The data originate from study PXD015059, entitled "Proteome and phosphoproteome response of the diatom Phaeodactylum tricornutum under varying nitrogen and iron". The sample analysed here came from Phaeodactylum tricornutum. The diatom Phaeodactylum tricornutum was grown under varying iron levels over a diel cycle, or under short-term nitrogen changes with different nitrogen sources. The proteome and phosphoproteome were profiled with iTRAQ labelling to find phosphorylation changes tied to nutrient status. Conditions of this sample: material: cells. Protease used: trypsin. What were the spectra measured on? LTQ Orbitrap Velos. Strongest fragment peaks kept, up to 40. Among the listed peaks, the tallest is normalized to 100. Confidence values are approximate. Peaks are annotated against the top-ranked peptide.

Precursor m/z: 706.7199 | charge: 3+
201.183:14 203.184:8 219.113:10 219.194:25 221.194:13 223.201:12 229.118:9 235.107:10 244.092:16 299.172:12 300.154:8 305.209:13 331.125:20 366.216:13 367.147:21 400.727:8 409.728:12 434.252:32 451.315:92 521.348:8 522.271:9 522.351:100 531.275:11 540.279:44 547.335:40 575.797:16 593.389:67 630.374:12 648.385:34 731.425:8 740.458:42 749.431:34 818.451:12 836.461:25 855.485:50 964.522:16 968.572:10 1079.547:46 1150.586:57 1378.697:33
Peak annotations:
451.315  y1
522.351  y2
593.389  y3
740.458  y4
855.485  y5
968.572  y6
434.252  b1
547.335  b2
648.385  b3
749.431  b4
836.461  b5
964.522  b6
1079.547  b7
1150.586  b8
1378.697  b10
630.374  b3-H2O
731.425  b4-H2O
818.451  b5-H2O
219.113  internal-FA
229.118  internal-LD
244.092  internal-QD
300.154  internal-DAL
331.125  internal-SQD
305.209  cleaved tag
Sequences that fit:
1. [+304.2054]-ELTTSQDALDFAAK[+304.2054] (99%)
Monoisotopic mass: 2117.1466 Da; Intensity explained: 77%; Species: Phaeodactylum tricornutum; Order taken from the database: none